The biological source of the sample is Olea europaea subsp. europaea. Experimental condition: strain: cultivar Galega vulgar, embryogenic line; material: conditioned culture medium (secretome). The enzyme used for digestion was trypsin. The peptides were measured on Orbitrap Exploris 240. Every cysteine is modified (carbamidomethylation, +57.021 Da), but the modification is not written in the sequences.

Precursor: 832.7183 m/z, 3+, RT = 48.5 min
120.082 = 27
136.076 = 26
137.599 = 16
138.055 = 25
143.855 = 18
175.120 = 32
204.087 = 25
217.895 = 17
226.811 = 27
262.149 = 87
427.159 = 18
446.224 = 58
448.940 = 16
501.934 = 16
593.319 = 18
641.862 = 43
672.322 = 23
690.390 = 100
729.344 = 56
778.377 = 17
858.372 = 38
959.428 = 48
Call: SATSFGQVSMVDDLVTEGPEPDSK
Posterior probability: 90%
Not ruled out: none
Monoisotopic mass: 2495.1374 Da
Precursor mass error: -1.7 ppm
Share of listed intensity explained: 36%
Bond coverage: 6 of 23
Cleavage: one end was not made by the enzyme
Order not shown by the fragments: S1-V8, S9-V15, P19-E20, P21-K24
Fragment ions: 446.224 is y4, 729.344 is y7, 959.428 is y9, 858.372 is y8, 120.082 is imm. F, 672.322 is y6, 778.377 is b8